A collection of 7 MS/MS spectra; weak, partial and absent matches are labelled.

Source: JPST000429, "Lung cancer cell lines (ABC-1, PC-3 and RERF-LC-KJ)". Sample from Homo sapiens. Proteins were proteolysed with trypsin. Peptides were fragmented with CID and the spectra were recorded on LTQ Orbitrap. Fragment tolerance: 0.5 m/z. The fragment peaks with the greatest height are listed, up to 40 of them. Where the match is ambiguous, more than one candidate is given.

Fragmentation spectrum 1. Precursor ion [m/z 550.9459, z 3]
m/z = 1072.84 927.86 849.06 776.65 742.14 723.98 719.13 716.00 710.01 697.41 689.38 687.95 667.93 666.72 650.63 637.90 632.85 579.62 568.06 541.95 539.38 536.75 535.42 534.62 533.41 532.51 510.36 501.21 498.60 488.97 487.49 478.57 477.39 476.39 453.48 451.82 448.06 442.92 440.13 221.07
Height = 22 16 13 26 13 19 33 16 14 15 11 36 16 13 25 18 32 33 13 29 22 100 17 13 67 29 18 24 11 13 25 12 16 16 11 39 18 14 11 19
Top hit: GYGTPGPGGDLPAAPAPR (prob. 0.60) / none of these (prob. 0.40)
Ion assignments: b2+ or y4++ = 221.07; b5+ = 476.39; b6+ = 533.41; b12++ = 535.42; y13-H2O++ = 579.62; y16++ = 716.00

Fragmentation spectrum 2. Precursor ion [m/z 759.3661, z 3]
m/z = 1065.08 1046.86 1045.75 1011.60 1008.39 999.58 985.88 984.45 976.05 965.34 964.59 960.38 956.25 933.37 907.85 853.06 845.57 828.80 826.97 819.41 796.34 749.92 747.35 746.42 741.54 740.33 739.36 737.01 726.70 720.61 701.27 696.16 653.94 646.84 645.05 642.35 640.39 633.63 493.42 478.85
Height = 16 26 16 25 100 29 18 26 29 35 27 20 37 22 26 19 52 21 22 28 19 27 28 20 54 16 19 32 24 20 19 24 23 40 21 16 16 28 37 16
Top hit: NM[Oxidation]PVNHQFPLASSM[Oxidation]DLLSSR (prob. 0.90)
Mass error: +1.7 ppm
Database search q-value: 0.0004
Order not fixed by the main ion series: N1-N5, H6-F8, P9-A11, S12-L16, S18-R20
Ion assignments: b11++ = 633.63; y12++ = 646.84; y13++ or b13++ = 720.61; y7-H2O+ or b7-H2O+ = 819.41; y15++ = 853.06; b16++ = 907.85; b17++ = 964.59; b8+ = 984.45; y18++ or b18++ = 1008.39; y9+ = 1011.60

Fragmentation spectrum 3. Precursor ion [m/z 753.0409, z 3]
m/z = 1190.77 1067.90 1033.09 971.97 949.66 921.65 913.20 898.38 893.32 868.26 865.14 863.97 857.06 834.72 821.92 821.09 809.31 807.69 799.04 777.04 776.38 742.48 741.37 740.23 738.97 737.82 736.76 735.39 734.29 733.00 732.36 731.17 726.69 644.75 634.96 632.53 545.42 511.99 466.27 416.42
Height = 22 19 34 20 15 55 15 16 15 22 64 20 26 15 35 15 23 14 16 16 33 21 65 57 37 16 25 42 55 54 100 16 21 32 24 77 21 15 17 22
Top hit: RMLSSSDAITQEFMDLRTR (prob. 0.90)
Mass error: +0.8 ppm
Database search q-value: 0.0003
Order not fixed by the main ion series: R1-D7, A8-Q11, E12-F13, M14-D15, L16-R19
Ion assignments: y4+ = 545.42; b13++ = 734.29; y12++ = 741.37; b15++ = 857.06; b18-H2O++ = 1033.09; b11+ = 1190.77

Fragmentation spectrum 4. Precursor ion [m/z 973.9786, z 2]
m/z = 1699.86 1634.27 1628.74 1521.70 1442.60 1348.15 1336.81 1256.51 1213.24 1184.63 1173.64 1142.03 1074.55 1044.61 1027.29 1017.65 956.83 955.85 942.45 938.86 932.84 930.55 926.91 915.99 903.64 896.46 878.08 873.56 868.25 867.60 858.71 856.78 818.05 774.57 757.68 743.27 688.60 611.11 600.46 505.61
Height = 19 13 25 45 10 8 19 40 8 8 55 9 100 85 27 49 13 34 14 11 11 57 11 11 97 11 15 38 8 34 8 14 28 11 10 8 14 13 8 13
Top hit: QMLKVSSENSNPEQDLK (prob. 0.90)
Mass error: +0.6 ppm
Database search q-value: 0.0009
Order not fixed by the main ion series: Q1-V5, S10-K17
Ion assignments: b5+ = 600.46; b7+ = 774.57; b8+ = 903.64; y8+ = 930.55; b9+ = 1017.65; y9+ = 1044.61; y10+ = 1173.64

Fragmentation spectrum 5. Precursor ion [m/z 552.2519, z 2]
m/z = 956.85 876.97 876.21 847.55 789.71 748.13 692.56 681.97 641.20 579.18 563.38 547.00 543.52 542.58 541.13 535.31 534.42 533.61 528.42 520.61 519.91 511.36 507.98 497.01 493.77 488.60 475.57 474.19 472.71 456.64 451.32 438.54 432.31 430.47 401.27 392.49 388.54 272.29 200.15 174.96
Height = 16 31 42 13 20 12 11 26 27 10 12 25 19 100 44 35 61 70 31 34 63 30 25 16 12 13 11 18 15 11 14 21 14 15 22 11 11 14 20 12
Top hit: NLSDSGEEPR (prob. 0.90)
Mass error: +0.2 ppm
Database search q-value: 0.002
Order not fixed by the main ion series: N1-L2, S5-E7, P9-R10
Ion assignments: a2+ = 200.15; y2+ = 272.29; y3+ = 401.27; b4+ = 430.47; y7+ = 789.71; y8+ = 876.21

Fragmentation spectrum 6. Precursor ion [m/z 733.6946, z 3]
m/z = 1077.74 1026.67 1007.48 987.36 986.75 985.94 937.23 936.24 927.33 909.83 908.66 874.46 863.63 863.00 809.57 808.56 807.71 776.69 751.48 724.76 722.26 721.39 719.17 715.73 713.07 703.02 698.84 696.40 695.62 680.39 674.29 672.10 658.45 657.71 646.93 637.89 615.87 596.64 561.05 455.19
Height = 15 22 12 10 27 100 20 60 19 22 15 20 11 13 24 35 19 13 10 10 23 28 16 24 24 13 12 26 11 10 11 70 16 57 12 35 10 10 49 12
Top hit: [Acetyl]-APFPEEVDVFTAPHWRMK (prob. 0.90)
Mass error: +0.0 ppm
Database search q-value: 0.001
Order not fixed by the main ion series: A1-P4, E6-D8, V9-T11, A12-K18
Ion assignments: b4+ = 455.19; b11++ = 637.89; y13++ = 808.56; b15-H2O++ = 874.46; b8+ = 927.33; y8+ or b9+ = 1026.67

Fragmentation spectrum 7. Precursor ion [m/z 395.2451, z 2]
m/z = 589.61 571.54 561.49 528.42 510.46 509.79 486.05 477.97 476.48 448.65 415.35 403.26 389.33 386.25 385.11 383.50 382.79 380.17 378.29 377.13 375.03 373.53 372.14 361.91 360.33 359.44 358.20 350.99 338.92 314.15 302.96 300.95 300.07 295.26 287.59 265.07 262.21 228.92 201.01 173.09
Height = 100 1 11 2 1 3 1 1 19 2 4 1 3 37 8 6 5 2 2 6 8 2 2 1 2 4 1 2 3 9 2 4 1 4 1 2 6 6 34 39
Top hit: SILTISR (prob. 0.60) / none of these (prob. 0.40)
Ion assignments: a2+ = 173.09; b2+ = 201.01; y2+ = 262.21; y5++ = 295.26; b3+ = 314.15; y3+ = 375.03; prec-H2O++ = 386.25; b4+ = 415.35; y4+ = 476.48; y5+ = 589.61